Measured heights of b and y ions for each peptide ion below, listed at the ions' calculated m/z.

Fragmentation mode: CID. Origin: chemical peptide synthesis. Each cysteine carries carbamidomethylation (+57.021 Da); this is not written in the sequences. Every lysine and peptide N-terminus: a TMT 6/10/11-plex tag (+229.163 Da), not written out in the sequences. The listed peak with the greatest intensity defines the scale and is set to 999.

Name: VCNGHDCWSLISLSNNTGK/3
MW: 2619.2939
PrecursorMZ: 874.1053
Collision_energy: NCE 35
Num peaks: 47
329.239 26 b1+
376.276 243 y1+
399.200 26 b5++
433.297 192 y2+
456.713 77 b6++
481.777 13 y7++
489.269 38 b2+
525.293 13 y8++
534.345 166 y3+
536.729 141 b7++
581.835 26 y9++
603.312 115 b3+
629.768 243 b8++
638.377 51 y10++
648.388 166 y4+
660.334 51 b4+
673.284 768 b9++
681.893 38 y11++
729.826 692 b10++
762.431 346 y5+
774.933 51 y12++
786.368 999 b11++
797.393 128 b5+
829.884 333 b12++
849.463 781 y6+
854.948 141 y13++
886.427 77 b13++
912.419 128 b6+
929.943 307 b14++
962.547 218 y7+
980.991 26 y15++
986.964 102 b15++
1009.502 64 y16++
1043.985 192 b16++
1049.579 679 y8+
1066.523 51 y17++
1072.450 141 b7+
1094.509 256 b17++
1123.020 90 b18++
1146.539 64 y18++
1162.663 179 y9+
1258.529 64 b8+
1275.747 51 y10+
1345.562 38 b9+
1362.779 38 y11+
1458.646 38 b10+
1571.730 64 b11+

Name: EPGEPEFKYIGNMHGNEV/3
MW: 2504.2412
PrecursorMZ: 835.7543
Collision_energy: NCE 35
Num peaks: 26
359.213 216 b1+
400.671 33 y7++
456.266 17 b2+
513.287 33 b3+
555.252 166 y5+
642.330 383 b4+
686.293 100 y6+
686.879 216 b8++
745.885 50 y11++
768.411 516 b9++
800.336 67 y7+
819.419 133 y12++
824.953 233 b10++
853.464 117 b11++
857.357 150 y8+
868.425 150 b6+
910.485 466 b12++
932.467 350 y14++
970.441 83 y9+
976.005 999 b13++
1015.493 100 b7+
1044.535 383 b14++
1073.046 50 b15++
1074.025 533 y17++
1130.067 33 b16++
1133.504 67 y10+

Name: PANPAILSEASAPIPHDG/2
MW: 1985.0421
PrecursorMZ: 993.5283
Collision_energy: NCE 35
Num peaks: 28
328.125 73 y3+
398.260 73 b2+
425.178 634 y4+
512.303 195 b3+
540.751 49 y11++
609.356 49 b4+
635.315 292 y6+
653.836 49 y13++
680.393 171 b5+
706.352 97 y7+
737.880 73 y15++
793.384 292 y8+
794.902 244 y16++
830.420 122 y17++
864.421 317 y9+
898.499 341 b16++
906.561 390 b7+
956.012 999 b17++
1080.496 73 y11+
1122.636 195 b9+
1193.673 244 b10+
1280.705 219 b11+
1306.664 49 y13+
1351.742 439 b12+
1448.795 49 b13+
1474.754 97 y15+
1561.879 634 b14+
1588.797 24 y16+

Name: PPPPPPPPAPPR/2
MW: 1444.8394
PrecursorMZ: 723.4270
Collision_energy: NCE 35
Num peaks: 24
272.172 10 y2+
317.687 30 y6++
327.223 50 b1+
366.214 80 y7++
369.224 40 y3+
414.740 130 y8++
424.276 70 b2+
463.266 110 y9++
511.793 200 y10++
521.328 30 b3+
537.314 90 y5+
560.319 150 y11++
618.381 50 b4+
634.367 80 y6+
731.420 40 y7+
812.487 10 b6+
828.473 120 y8+
909.540 10 b7+
925.525 220 y9+
1006.592 50 b8+
1022.578 440 y10+
1077.629 210 b9+
1119.631 999 y11+
1271.735 40 b11+

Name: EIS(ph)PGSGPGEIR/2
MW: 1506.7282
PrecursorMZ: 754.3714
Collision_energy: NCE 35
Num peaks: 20
288.203 110 y2+
358.190 10 y7++
359.213 70 b1+
417.246 10 y3+
472.297 60 b2+
474.267 20 y4+
571.320 80 y5+
628.341 140 y6+
639.295 30 b3+
715.373 90 y7+
736.348 130 b4+
772.395 20 y8+
793.369 30 b5+
869.448 999 y9+
880.401 10 b6+
937.423 20 b7+
1036.446 20 y10+
1149.530 20 y11+
1220.540 60 b10+
1333.624 50 b11+

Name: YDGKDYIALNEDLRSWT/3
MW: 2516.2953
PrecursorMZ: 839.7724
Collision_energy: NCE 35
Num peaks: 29
393.177 30 y3+
461.774 20 b4++
508.260 150 b2+
510.741 20 y8++
519.287 519 b5++
549.278 10 y4+
600.819 140 b6++
657.361 230 b7++
662.362 549 y5+
692.879 250 b8++
740.875 20 y12++
749.421 120 b9++
777.389 50 y6+
806.443 120 b10++
870.964 90 b11++
906.432 20 y7+
928.478 999 b12++
977.018 10 y14++
985.020 40 b13++
1005.528 220 y15++
1020.474 60 y8+
1037.567 40 b5+
1063.042 50 y16++
1106.586 20 b15++
1133.559 50 y9+
1200.630 10 b6+
1204.596 70 y10+
1317.680 20 y11+
1480.743 100 y12+

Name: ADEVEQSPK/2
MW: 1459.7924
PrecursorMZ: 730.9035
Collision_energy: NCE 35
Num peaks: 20
301.207 100 b1+
344.713 40 y4++
376.276 300 y1+
409.234 20 y5++
416.234 699 b2+
473.328 999 y2+
523.290 10 y7++
545.277 569 b3+
560.361 340 y3+
580.803 10 y8++
644.345 420 b4+
688.419 360 y4+
773.388 569 b5+
817.462 390 y5+
901.446 440 b6+
916.530 320 y6+
988.478 539 b7+
1045.573 450 y7+
1085.531 30 b8+
1160.600 160 y8+

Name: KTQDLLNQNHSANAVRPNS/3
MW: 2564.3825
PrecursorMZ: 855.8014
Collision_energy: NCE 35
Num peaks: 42
317.146 36 y3+
344.742 71 b2++
414.720 36 y8++
466.284 642 b4++
473.247 214 y4+
522.826 285 b5++
526.765 107 y10++
572.315 107 y5+
579.368 214 b6++
583.787 36 y11++
587.428 143 b1+
636.390 178 b7++
643.352 143 y6+
647.816 71 y12++
688.476 143 b2+
700.419 250 b8++
704.837 178 y13++
757.395 678 y7+
761.379 143 y14++
816.534 214 b3+
817.922 321 y15++
825.970 999 b10++
828.432 714 y8+
869.486 107 b11++
875.435 71 y16++
905.005 107 b12++
915.464 464 y9+
931.561 392 b4+
939.464 36 y17++
962.026 143 b13++
989.988 107 y18++
997.545 107 b14++
1044.645 71 b5+
1047.079 178 b15++
1052.523 178 y10+
1125.129 178 b16++
1157.729 143 b6+
1166.566 143 y11+
1271.772 71 b7+
1294.625 36 y12+
1399.831 36 b8+
1408.668 36 y13+

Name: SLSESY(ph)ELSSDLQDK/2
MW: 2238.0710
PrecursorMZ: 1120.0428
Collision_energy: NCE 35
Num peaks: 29
317.202 30 b1+
376.276 639 y1+
430.286 200 b2+
491.303 190 y2+
517.318 130 b3+
619.361 150 y3+
646.361 360 b4+
732.445 999 y4+
733.393 509 b5+
847.472 170 y5+
861.887 40 y12++
934.504 310 y6+
961.945 20 y14++
976.423 60 b6+
1021.536 509 y7+
1105.465 180 b7+
1134.620 210 y8+
1218.549 280 b8+
1263.663 150 y9+
1305.581 70 b9+
1392.613 50 b10+
1506.693 80 y10+
1507.640 549 b11+
1593.725 200 y11+
1620.724 70 b12+
1748.783 120 b13+
1809.799 100 y13+
1863.810 350 b14+
1922.883 40 y14+

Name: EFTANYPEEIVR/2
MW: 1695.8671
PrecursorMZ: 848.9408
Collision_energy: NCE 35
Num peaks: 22
274.187 10 y2+
359.213 360 b1+
387.271 190 y3+
453.240 10 y7++
506.281 270 b2+
516.314 420 y4+
607.329 300 b3+
645.357 20 y5+
678.366 230 b4+
742.409 569 y6+
792.409 579 b5+
905.473 300 y7+
955.472 999 b6+
1019.516 310 y8+
1052.525 20 b7+
1090.553 350 y9+
1181.568 300 b8+
1191.600 400 y10+
1310.610 260 b9+
1338.669 539 y11+
1423.694 120 b10+
1522.763 250 b11+

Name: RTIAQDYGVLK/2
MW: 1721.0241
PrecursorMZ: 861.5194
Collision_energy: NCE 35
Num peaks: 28
376.276 190 y1+
386.271 50 b1+
400.253 20 b5++
457.766 10 b6++
487.319 20 b2+
489.360 110 y2+
539.298 20 b7++
567.809 10 b8++
588.428 60 y3+
600.403 40 b3+
617.343 20 b9++
618.363 20 y9++
645.450 50 y4+
668.887 20 y10++
671.440 40 b4+
673.885 60 b10++
799.499 110 b5+
808.513 999 y5+
914.526 819 b6+
923.540 70 y6+
1051.599 20 y7+
1077.589 30 b7+
1122.636 50 y8+
1134.610 30 b8+
1233.679 80 b9+
1235.720 40 y9+
1336.767 30 y10+
1346.763 170 b10+

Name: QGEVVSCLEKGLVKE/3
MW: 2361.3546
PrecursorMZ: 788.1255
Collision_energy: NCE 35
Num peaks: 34
253.163 21 y2++
358.229 128 b1+
359.239 32 y4++
387.750 11 y5++
415.250 64 b2+
505.318 266 y2+
544.293 308 b3+
566.379 446 y6++
604.387 202 y3+
630.900 159 y7++
643.361 308 b4+
687.442 96 y8++
717.471 138 y4+
742.430 223 b5+
767.457 244 y9++
774.492 361 y5+
794.942 128 b10++
810.973 330 y10++
823.453 319 b11++
829.462 96 b6+
860.508 298 y11++
879.995 425 b12++
910.042 351 y12++
929.529 202 b13++
974.563 117 y13++
989.492 74 b7+
1003.074 648 y14++
1102.576 999 b8+
1108.158 32 b14++
1131.750 74 y6+
1231.619 213 b9+
1260.793 43 y7+
1373.877 21 y8+
1620.939 21 y10+